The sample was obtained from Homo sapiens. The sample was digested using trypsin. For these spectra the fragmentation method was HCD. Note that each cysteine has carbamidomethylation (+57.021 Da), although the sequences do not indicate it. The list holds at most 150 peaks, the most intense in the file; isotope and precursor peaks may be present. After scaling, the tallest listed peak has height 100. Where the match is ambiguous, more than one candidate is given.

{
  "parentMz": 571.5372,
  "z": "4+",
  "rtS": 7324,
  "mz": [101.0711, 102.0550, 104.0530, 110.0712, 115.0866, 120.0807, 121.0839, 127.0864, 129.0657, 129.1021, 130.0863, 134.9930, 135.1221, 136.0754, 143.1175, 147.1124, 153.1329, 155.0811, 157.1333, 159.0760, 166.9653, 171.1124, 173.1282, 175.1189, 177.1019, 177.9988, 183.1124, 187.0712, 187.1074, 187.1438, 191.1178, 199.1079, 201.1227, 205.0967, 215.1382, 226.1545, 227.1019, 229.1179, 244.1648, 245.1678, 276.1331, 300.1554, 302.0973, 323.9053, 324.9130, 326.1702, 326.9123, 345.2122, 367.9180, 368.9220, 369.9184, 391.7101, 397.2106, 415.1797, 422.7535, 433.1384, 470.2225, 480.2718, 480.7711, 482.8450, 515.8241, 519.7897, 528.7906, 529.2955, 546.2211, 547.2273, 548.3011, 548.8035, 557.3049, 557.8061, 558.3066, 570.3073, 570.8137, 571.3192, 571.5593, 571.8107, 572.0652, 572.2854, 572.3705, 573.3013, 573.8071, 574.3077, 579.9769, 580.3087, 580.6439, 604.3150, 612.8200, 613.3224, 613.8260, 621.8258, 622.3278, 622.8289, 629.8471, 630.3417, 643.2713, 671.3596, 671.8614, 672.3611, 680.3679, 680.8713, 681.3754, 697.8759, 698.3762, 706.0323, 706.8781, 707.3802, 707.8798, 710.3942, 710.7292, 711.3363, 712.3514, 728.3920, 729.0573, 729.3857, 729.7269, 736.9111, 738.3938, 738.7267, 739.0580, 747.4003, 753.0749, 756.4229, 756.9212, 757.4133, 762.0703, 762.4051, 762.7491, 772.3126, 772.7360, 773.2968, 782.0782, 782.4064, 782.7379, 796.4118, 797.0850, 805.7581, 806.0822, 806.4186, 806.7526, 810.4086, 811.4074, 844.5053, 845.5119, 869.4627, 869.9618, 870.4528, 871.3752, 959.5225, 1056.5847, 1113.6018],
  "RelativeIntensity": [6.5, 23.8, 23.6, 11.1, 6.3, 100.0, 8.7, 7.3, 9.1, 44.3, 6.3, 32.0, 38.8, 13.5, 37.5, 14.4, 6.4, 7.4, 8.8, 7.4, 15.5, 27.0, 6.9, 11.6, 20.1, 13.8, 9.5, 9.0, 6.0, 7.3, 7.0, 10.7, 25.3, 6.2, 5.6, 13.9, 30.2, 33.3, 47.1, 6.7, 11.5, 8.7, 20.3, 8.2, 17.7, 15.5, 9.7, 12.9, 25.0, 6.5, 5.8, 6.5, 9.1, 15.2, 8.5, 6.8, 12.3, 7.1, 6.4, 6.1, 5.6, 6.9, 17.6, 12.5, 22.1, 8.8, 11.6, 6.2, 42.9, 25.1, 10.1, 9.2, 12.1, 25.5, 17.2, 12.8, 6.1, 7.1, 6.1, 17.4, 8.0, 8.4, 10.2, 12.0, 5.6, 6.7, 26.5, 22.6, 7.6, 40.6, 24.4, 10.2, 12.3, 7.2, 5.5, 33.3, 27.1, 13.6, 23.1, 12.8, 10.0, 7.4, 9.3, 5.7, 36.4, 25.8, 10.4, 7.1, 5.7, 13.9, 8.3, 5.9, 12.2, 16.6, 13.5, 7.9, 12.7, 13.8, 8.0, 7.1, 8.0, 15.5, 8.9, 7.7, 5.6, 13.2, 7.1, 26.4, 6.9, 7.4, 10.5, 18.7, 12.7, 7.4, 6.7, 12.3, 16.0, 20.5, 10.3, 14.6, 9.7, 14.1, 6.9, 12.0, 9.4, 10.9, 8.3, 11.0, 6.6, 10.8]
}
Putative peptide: LDADMPEVAVEGPN(+0.98)GKWKTPK (secure)
PTMs: deamidation on N14
Elemental formula: C101H159N25O33S
Error: -2.4 ppm
Explained intensity: 46%
Bond coverage: 16 of 20
Source protein: Neuroblast differentiation-associated protein AHNAK (AHNAK, Q09666)
Position in protein: 2353-2373
Measured neutral mass: 2282.120 Da
Matched peaks: 147.1124 -> y1 | 244.1648 -> y2 | 345.2122 -> y3 | 844.5053 -> y7 | 422.7535 -> y7²⁺ | 959.5225 -> y8 | 480.2718 -> y8²⁺ | 1056.5847 -> y9 | 528.7906 -> y9²⁺ | 1113.6018 -> y10 | 557.3049 -> y10²⁺ | 621.8258 -> y11²⁺ | 671.3596 -> y12²⁺ | 706.8781 -> y13²⁺ | 756.4229 -> y14²⁺ | 869.4627 -> y16²⁺ | 579.9769 -> y16³⁺ | 229.1179 -> b2 | 300.1554 -> b3 | 415.1797 -> b4 | 546.2211 -> b5 | 643.2713 -> b6 | 772.3126 -> b7 | 871.3752 -> b8 | 129.1021 -> y1-H2O | 130.0863 -> y1-NH3 | 226.1545 -> y2-H2O | 519.7897 -> y9-H2O²⁺ | 548.3011 -> y10-H2O²⁺ | 612.8200 -> y11-H2O²⁺ | 697.8759 -> y13-H2O²⁺ | 698.3762 -> y13-NH3²⁺ | 747.4003 -> y14-H2O²⁺ | 201.1227 -> a2 | 302.0973 -> internal-DAD | 326.1702 -> internal-PEV | 433.1384 -> internal-DADM | 102.0550 -> E immonium | 104.0530 -> M immonium | 245.1678 -> y2 13C | 480.7711 -> y8²⁺ 13C | 529.2955 -> y9²⁺ 13C | 547.2273 -> b5 13C | 548.8035 -> y10-H2O²⁺ 13C | 557.8061 -> y10²⁺ 13C | 558.3066 -> y10²⁺ 13C2 | 580.3087 -> y16³⁺ 13C | 580.6439 -> y16³⁺ 13C2 | 613.3224 -> y11-H2O²⁺ 13C | 613.8260 -> y11-H2O²⁺ 13C2 | 622.3278 -> y11²⁺ 13C | 622.8289 -> y11²⁺ 13C2 | 671.8614 -> y12²⁺ 13C | 672.3611 -> y12²⁺ 13C2 | 707.3802 -> y13²⁺ 13C | 707.8798 -> y13²⁺ 13C2 | 756.9212 -> y14²⁺ 13C | 845.5119 -> y7 13C | 869.9618 -> y16²⁺ 13C